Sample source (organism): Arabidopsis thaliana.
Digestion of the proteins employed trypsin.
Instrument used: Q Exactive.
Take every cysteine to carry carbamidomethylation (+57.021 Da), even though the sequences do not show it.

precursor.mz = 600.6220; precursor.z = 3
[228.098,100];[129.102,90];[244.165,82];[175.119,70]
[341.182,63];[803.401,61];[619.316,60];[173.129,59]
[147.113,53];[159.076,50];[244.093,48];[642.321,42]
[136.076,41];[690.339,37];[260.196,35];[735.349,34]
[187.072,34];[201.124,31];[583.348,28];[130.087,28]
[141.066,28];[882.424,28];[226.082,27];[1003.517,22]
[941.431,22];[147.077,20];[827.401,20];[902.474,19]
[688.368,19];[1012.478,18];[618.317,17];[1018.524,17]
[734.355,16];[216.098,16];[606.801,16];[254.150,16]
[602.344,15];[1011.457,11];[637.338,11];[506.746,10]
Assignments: y1 147.11, y2 244.17, y7 690.34, y8 827.40, y10 1012.48, y10 2+ 506.75, y12 2+ 606.80, y13 2+ 642.32, y1-H2O 129.10, y1-NH3 130.09, a2 147.08
Best hit: SSNEVASLANHASNSSPK
Estimated confidence: confident, 99%
PTMs: none
Monoisotopic mass: 1798.8446 Da
Precursor error: -0.2 ppm
Cleavages seen: 7 of 17
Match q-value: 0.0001